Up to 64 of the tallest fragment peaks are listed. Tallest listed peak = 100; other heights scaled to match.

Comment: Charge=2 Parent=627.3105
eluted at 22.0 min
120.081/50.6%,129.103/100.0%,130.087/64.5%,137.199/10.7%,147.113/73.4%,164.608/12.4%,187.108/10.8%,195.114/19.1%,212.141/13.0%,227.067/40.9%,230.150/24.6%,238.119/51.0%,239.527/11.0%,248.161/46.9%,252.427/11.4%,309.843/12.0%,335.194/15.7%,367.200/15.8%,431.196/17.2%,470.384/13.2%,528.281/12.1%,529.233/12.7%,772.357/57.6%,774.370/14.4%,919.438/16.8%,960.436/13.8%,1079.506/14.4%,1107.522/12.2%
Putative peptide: [Acetyl]-SDAGRKDFSTK
Estimated probability: 0.99
Chemical formula: C52H84N16O20 | Theoretical neutral mass: 1252.6048 Da | Precursor mass error: +1.3 ppm | Share of listed intensity explained: 67% | Cleavages seen: 5 of 10 | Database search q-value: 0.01
Peaks accounted for:
120.08  imm. F
129.10  y1-H2O
130.09  y1-NH3
147.11  y1
227.07  b2-H2O
230.15  y2-H2O
248.16  y2
335.19  y3
529.23  b5
772.36  b7
919.44  b8
1107.52  b10

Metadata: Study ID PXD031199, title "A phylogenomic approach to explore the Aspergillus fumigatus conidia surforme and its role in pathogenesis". Sample details: material: conidial surface peptides (trypsin shaving); medium: potato dextrose agar. Protease used: trypsin. Acquired on Q Exactive HF.